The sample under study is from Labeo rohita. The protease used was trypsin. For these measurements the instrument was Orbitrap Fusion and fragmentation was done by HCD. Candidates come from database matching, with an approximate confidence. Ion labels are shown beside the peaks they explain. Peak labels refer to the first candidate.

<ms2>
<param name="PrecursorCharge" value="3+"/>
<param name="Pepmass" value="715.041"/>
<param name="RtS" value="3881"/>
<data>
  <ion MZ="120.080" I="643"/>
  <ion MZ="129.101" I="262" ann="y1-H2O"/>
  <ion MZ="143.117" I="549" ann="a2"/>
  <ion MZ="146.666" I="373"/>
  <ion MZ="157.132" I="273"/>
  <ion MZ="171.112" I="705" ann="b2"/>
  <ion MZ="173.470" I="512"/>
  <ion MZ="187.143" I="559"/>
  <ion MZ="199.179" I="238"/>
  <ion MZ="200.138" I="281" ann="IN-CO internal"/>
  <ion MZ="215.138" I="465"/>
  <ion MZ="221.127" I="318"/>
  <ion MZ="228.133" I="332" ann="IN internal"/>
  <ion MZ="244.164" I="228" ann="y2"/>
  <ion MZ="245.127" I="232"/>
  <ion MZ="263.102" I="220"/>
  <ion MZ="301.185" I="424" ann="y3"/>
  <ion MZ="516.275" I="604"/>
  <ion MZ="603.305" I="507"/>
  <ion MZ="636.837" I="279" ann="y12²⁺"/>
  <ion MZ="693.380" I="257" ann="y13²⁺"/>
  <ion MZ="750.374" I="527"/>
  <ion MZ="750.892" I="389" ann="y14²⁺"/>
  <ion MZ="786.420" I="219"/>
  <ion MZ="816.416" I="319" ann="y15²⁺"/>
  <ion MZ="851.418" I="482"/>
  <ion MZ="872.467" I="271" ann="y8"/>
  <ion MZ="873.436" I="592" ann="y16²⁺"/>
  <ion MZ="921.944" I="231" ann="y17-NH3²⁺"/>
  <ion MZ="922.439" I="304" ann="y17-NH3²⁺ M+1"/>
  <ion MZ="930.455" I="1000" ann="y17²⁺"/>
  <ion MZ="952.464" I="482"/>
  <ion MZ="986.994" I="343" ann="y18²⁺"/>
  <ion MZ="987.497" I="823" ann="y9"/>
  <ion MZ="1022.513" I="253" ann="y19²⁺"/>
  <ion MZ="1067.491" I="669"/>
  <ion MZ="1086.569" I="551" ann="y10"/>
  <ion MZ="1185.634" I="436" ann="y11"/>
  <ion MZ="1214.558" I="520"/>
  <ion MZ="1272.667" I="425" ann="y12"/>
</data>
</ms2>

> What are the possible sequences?
- VAINNMDLSVVDKDQSIGPK (secure, 99%)
Likely co-fragmented peptide: LTFDTTFSPNTGK/2 at m/z 714.86, with b2 215.14, y5 516.28, y6 603.31, y7 750.37, y8 851.42, y9 952.46, y10 1067.49, y11 1214.56